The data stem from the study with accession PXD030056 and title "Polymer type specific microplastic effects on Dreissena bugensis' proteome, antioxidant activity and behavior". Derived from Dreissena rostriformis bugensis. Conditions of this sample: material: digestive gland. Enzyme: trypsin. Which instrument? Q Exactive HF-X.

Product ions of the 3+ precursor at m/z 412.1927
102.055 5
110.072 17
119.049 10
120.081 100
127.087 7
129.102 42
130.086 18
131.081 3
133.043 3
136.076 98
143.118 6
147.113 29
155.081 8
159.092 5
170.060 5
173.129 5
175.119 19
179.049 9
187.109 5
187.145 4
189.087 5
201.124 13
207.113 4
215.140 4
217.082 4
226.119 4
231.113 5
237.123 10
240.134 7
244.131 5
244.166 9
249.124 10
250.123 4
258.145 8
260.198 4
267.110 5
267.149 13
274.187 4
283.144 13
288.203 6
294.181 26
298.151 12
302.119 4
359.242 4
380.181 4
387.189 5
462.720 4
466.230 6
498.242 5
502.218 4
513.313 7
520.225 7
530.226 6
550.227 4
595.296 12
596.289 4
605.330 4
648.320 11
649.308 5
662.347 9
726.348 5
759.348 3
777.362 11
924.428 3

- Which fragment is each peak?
  147.113 y1
520.225 y4
648.320 y5
777.362 y6
924.428 y7
462.720 y7²⁺
129.102 y1-H2O
130.086 y1-NH3
258.145 y2-H2O
387.189 y3-H2O
502.218 y4-H2O
759.348 y6-H2O
380.181 y6-H2O²⁺
283.144 a2
244.131 internal-KD
102.055 immonium E
120.081 immonium F
136.076 immonium Y

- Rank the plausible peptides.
  YFFEKDEEK [almost certain, 99%]